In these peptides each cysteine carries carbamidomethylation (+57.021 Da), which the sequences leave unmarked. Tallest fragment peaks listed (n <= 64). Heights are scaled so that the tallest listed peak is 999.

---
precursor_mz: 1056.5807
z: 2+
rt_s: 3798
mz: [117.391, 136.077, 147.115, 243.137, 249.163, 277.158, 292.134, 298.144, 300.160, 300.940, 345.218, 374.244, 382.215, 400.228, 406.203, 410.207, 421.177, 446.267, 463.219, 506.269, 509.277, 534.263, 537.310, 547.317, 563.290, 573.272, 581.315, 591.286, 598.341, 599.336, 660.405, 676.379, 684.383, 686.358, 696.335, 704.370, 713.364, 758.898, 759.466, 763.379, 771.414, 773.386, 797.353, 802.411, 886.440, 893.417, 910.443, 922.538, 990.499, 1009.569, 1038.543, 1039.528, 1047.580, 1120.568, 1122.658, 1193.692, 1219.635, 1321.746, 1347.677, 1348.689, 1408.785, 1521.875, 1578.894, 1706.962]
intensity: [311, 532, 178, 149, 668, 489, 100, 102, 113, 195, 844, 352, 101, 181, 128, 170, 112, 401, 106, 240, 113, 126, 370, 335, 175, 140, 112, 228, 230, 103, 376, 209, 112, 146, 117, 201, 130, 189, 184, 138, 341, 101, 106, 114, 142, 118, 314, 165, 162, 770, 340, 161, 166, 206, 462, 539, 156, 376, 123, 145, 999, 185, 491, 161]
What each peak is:
* 136.077 = imm Y
* 147.115 = y1
* 243.137 = LE internal
* 249.163 = a2
* 277.158 = b2
* 300.160 = LEG internal
* 345.218 = y3
* 406.203 = b3
* 446.267 = y4
* 506.269 = a5
* 534.263 = b5
* 547.317 = y5
* 563.290 = a6
* 573.272 = b6-18
* 591.286 = b6
* 660.405 = y6
* 676.379 = a7
* 686.358 = b7-18
* 704.370 = b7
* 759.466 = y7
* 773.386 = b8-18
* 922.538 = y8
* 990.499 = b10
* 1009.569 = y9
* 1047.580 = precursor-18^2+
* 1122.658 = y10
* 1193.692 = y11
* 1321.746 = y12
* 1408.785 = y13
* 1521.875 = y14
* 1578.894 = y15
* 1706.962 = y17
Sequences that fit:
1. YLEGAGLSQAISYVLTTPTK [0.99]
Share of listed intensity explained: 65%
Bonds covered: 16 of 19
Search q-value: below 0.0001
Source protein: Phenylalanine--tRNA ligase beta subunit (pheT, A0AAW8RFV6)
Precursor neutral mass: 2111.147 Da
Order taken from the database: Y1-L2, G4-A5, P18-T19

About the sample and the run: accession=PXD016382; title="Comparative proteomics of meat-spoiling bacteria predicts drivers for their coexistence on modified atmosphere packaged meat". Sample details: material: bacterial cells; medium: meat simulation medium; time: exponential growth phase. enzyme=trypsin. Instrument used: Q Exactive HF-X. Fragmentation used: HCD.